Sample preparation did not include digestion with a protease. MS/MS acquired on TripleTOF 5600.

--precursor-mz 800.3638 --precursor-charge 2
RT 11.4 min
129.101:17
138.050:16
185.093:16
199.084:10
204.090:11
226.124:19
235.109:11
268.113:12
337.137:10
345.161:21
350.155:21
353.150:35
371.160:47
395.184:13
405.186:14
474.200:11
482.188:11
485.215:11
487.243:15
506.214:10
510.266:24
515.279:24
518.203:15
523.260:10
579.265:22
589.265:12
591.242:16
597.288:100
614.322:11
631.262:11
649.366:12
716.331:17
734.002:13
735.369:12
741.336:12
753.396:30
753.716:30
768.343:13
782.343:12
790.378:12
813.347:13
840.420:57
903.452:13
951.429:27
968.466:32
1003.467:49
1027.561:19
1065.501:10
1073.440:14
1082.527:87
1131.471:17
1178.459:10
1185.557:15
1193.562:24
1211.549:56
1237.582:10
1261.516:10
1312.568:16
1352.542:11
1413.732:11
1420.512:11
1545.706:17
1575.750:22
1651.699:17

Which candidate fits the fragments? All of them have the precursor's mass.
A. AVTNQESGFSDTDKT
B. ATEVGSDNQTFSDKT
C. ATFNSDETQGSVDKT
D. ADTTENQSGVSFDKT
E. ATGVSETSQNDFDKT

ADTTENQSGVSFDKT, candidate D.

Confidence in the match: 99%
Explained peaks: 235.109: SF internal; 371.160: b4-H2O+; 510.266: y4+; 518.203: b5+; 579.265: y5-H2O+; 597.288: y5+; 735.369: y7-H2O+; 753.396: y7+; 840.420: y8+; 951.429: y9-NH3+; 968.466: y9+; 1003.467: b10+; 1065.501: y10-NH3+; 1073.440: b11-NH3+; 1082.527: y10+; 1193.562: y11-H2O+; 1211.549: y11+; 1237.582: b12+; 1312.568: y12+; 1352.542: b13+